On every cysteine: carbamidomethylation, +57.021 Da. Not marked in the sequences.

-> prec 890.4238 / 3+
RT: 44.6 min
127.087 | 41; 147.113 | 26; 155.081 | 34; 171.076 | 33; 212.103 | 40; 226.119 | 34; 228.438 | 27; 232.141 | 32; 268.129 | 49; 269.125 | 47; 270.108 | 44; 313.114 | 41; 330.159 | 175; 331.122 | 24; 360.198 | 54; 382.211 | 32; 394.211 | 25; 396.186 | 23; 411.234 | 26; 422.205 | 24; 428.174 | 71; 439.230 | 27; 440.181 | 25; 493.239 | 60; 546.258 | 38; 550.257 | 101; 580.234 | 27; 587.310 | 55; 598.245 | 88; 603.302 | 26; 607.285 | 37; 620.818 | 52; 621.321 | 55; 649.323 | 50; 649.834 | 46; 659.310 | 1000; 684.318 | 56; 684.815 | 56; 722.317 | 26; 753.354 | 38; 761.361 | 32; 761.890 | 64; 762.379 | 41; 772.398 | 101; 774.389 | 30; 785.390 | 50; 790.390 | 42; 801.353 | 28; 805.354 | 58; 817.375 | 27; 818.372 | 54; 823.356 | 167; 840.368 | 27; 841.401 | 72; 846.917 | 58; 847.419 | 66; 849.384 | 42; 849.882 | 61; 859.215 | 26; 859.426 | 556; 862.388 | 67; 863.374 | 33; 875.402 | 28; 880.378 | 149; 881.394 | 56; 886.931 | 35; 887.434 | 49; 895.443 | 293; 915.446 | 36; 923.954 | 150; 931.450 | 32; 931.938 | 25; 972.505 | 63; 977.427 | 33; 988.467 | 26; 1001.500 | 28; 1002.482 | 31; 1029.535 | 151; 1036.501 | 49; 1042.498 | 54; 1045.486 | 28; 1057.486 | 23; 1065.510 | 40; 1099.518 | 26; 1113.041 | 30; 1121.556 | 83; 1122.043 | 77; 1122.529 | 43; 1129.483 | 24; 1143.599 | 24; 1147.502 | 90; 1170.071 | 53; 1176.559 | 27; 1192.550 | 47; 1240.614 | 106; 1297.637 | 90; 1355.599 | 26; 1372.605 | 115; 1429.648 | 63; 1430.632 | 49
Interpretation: GDTGPP(+15.99)GPQGPP(+15.99)GPQGPNGLSIP(+15.99)GEQGR (0.70)
Precursor neutral mass: 2668.250 Da
Fragment assignments:
y2 232.141
y3 360.198
y5 546.258
y6 659.310
y6 2+ 330.159
y7 772.398
y8 859.426
y9 972.505
y10 1029.535
y12 1240.614
y12 2+ 620.818
y13 1297.637
y13 2+ 649.323
y15 2+ 761.890
y16 2+ 790.390
y17 2+ 846.917
y18 2+ 895.443
y19 2+ 923.954
y21 2+ 1036.501
y23 2+ 1121.556
y24 2+ 1170.071
b4 331.122
b5 428.174
b7 598.245
b9 823.356
b10 880.378
b11 977.427
b13 1147.502
b15 1372.605
b16 1429.648
y8-H2O 841.401
y18-NH3 2+ 886.931
y19-NH3 2+ 915.446
y23-NH3 2+ 1113.041
b4-H2O 313.114
b7-H2O 580.234
b9-H2O 805.354
b13-H2O 1129.483
b15-NH3 1355.599
internal GP-CO 127.087
internal GP 155.081
internal P(+15.99)G 171.076
internal PN 212.103
internal PQ 226.119
internal GPP(+15.99) 268.129
internal GPN 269.125
internal P(+15.99)GPQ 396.186
internal PP(+15.99)GPQ 493.239
internal PP(+15.99)GPQG 550.257
y12 2+ isotope 621.321
y17 2+ isotope 847.419
y18-NH3 2+ isotope 887.434

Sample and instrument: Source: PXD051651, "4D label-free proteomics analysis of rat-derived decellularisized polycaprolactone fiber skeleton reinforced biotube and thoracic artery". Material from Rattus norvegicus was analysed. Experimental condition: material: decellularized polycaprolactone fiber reinforced biotube. The digest was prepared with trypsin. Instrument = Orbitrap Fusion; fragmentation = HCD.